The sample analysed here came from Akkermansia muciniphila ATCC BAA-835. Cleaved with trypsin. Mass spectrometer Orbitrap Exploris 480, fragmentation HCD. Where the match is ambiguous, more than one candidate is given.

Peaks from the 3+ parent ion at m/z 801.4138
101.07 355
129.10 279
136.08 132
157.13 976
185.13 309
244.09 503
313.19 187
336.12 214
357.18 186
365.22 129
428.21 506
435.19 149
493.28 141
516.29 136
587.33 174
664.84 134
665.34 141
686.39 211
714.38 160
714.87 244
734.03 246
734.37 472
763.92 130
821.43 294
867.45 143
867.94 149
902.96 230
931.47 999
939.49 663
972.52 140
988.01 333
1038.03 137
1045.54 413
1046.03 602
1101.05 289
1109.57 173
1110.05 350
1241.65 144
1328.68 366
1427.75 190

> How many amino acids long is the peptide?
Length: 22 residues.

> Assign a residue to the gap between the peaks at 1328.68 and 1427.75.
gap=99.07; residue=valine (V); residue mass=99.07

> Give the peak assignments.
immonium Q	101.07
y(1)-H2O	129.10
immonium Y	136.08
a(2)	157.13
b(2)	185.13
internal-QD	244.09
b(3)	313.19
internal-GYD	336.12
internal-IQD	357.18
y(3)	365.22
b(4)	428.21
internal-GYDV	435.19
y(4)	493.28
y(12)^2	664.84
y(12)^2+i	665.34
y(13)^2	714.38
y(14)^2	763.92
y(15)^2	821.43
y(16)^2	902.96
y(17)^2	931.47
y(8)	939.49
y(18)^2	988.01
y(19)^2	1045.54
y(20)-NH3^2	1101.05
y(11)	1241.65
y(12)	1328.68
y(13)	1427.75

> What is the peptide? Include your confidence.
AIQDIGYDVVSSSKPYSVQFAK
Confidence in the match: 0.99
Not ruled out: -

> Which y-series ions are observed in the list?
y3, y4, y8, y11, y12, y13, y14, y15, y16, y17, y18 and y19.

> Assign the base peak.
m/z 931.47 represents y(17)^2, namely the last 17 residues (GYDVVSSSKPYSVQFAK), charge 2+.